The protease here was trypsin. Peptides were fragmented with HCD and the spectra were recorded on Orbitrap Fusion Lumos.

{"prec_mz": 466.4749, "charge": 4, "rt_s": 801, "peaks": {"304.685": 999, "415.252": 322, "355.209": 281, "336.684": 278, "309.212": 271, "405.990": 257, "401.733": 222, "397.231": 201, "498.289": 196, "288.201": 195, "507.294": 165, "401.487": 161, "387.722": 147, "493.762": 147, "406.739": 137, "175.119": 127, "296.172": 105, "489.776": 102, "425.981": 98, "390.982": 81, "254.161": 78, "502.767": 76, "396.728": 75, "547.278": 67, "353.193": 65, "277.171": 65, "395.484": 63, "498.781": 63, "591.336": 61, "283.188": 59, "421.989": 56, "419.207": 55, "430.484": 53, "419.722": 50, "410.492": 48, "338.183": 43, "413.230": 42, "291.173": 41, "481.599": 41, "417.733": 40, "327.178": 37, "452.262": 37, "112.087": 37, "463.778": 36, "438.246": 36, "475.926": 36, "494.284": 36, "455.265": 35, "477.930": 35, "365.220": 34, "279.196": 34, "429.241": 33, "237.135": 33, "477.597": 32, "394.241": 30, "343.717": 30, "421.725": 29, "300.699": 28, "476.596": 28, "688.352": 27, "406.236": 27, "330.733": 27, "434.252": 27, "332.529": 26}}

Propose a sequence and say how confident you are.
(tmtpro)-RRET(ph)PS(ph)PRPM(ox)R (0.99)

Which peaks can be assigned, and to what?
ion	m/z
R-NH3 immonium	112.087
y1	175.119
b2-NH3++	300.699
y5-CH4SO++	304.685
b2++	309.212
y5++	336.684
y3-CH4SO	355.209
b3-NH3++	365.220
b4-H3PO4++	415.252
y3	419.207
y7-H3PO4++	419.722
b5-H3PO4++	463.778
b6-H3PO4++	547.278